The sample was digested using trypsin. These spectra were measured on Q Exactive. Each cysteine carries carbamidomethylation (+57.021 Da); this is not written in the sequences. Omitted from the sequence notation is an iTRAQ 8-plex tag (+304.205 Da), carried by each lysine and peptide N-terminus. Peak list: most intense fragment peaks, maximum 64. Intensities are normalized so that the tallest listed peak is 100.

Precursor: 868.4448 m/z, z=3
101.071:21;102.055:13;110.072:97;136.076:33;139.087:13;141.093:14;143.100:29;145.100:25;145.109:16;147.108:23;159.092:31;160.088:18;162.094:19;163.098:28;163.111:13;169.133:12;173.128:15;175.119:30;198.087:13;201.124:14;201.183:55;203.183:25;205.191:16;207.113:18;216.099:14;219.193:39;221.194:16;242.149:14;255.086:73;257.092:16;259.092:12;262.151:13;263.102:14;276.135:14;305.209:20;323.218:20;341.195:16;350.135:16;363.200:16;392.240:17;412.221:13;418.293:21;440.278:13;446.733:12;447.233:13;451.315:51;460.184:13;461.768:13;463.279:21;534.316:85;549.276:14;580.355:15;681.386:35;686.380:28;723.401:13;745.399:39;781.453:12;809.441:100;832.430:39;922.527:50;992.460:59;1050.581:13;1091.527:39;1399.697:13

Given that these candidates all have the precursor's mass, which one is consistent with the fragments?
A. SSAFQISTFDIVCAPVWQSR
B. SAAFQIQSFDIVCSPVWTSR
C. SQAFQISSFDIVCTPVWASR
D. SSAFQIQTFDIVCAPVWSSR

B. In terms of matched b and y ions, the counts are 3 for A, 16 for B, 3 for C and 3 for D.

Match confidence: high, 99%
Peak labels:
y1+ 175.119
y2+ 262.151
y3+ 363.200
y4+ 549.276
y6+ 745.399
y7+ 832.430
y8+ 992.460
y9+ 1091.527
b1+ 392.240
b2+ 463.279
b3+ 534.316
b4+ 681.386
b5+ 809.441
b6+ 922.527
b7+ 1050.581
b10+ 1399.697
a5+ 781.453
int SFD 350.135
imm(Q) 101.071
imm(W) 159.092
whole tag 305.209